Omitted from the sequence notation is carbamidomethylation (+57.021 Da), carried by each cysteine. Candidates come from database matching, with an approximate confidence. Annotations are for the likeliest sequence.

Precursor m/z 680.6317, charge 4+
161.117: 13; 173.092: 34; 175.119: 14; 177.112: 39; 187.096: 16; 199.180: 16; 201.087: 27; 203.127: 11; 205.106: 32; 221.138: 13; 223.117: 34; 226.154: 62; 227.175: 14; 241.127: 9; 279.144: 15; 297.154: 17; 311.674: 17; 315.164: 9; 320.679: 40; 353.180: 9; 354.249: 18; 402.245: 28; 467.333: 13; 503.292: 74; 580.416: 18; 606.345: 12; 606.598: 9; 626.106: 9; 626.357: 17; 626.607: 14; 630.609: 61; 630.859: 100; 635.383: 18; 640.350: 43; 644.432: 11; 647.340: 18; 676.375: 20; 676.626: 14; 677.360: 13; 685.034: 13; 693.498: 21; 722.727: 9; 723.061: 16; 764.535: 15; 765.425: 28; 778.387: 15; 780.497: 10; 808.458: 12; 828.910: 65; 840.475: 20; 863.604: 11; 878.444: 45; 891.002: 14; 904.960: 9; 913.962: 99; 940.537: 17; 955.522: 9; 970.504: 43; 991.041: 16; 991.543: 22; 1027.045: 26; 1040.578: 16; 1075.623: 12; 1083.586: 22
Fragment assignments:
- y1 +R, 175.119
- y4 +GVA, 402.245
- y5 +T, 503.292
- y6 +H, 640.350
- y6^2+, 320.679
- y13^2+, 677.360
- y15^2+ +SD, 778.387
- y16^2+ +T, 828.910
- y17^2+ +V, 878.444
- y18^2+ +A, 913.962
- y19^2+ +I, 970.504
- y19^3+, 647.340
- y20^2+ +L, 1027.045
- y20^3+, 685.034
- y21^2+ +L, 1083.586
- y21^3+, 722.727
- y22^3+ +K, 765.425
- y23^4+ +K, 606.345
- y24^3+ +P, 840.475
- y24^4+, 630.609
- b2 +AE, 201.087
- b7, 780.497
- b18^2+, 955.522
- b19^2+ +A, 991.041
- b20^2+ +V, 1040.578
- y6-H2O^2+, 311.674
- y18-H2O^2+, 904.960
- b4-NH3^2+, 205.106
- a2, 173.092
- parent-NH3^4+, 676.375
- int LL-CO, 199.180
- int PK, 226.154
- int LL, 227.175
- int PKK, 354.249
- int PKKL, 467.333
- int PKKLL, 580.416
- int PKKLLI, 693.498
- y23^4+ iso1, 606.598
- y24^4+ iso1, 630.859
- parent-NH3^4+ iso1, 676.626
- y21^3+ iso1, 723.061
- b19^2+ iso1, 991.543
Top candidate: AEPKKLLIAVTSDRGLCGAVHTGVAR (confidence 99%)
PTMs: only the fixed ones
Formula: C117H203N37O35S
Calculated mass: 2718.4963 Da
Mass error: +0.5 ppm
Cleavages seen: 17 of 25
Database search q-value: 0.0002
Taxon: Drosophila melanogaster
Measured neutral mass: 2718.498 Da

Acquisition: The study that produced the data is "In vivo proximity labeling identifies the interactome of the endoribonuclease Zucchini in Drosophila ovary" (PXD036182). The origin of the sample is Drosophila melanogaster. Protein cleavage by trypsin. Precursors were fragmented using HCD; instrument: Orbitrap Eclipse.